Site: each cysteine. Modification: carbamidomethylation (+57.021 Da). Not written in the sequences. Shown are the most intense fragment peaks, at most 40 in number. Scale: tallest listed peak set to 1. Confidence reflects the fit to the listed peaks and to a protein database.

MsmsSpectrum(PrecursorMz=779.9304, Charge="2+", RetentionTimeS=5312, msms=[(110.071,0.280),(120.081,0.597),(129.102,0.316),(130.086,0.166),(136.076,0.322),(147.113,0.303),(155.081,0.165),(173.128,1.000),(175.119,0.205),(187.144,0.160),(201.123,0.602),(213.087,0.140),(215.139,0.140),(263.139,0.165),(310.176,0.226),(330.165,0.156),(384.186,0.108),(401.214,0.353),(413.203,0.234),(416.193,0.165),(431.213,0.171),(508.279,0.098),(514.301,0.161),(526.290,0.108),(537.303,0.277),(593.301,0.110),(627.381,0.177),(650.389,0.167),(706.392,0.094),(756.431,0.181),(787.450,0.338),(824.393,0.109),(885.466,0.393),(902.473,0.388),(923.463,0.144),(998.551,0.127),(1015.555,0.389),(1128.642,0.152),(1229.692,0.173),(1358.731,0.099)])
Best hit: SLETLLDHLGGLYK (99%)
Modified residues: none | Protein match: Mediator of RNA polymerase II transcription subunit 23 (MED23, Q9ULK4) | Measured neutral mass: 1557.846 Da
Peaks accounted for: 110.07 (Imm-H) | 129.10 (y1-18) | 130.09 (y1-17) | 136.08 (Imm-Y) | 147.11 (y1) | 173.13 (a2) | 187.14 (internal-TL-28) | 201.12 (b2) | 215.14 (internal-TL) | 310.18 (y2) | 330.17 (b3) | 413.20 (b4-18) | 431.21 (b4) | 508.28 (y9^2) | 526.29 (b5-18) | 537.30 (y5) | 650.39 (y6) | 787.45 (y7) | 902.47 (y8) | 1015.56 (y9) | 1128.64 (y10) | 1229.69 (y11) | 1358.73 (y12)

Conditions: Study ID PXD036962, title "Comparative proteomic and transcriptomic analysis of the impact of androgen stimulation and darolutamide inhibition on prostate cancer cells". The material is from Homo sapiens. The sample: strain: VCaP; material: prostate cancer cell line. Cleaved with trypsin. These are HCD spectra acquired on Q Exactive Plus.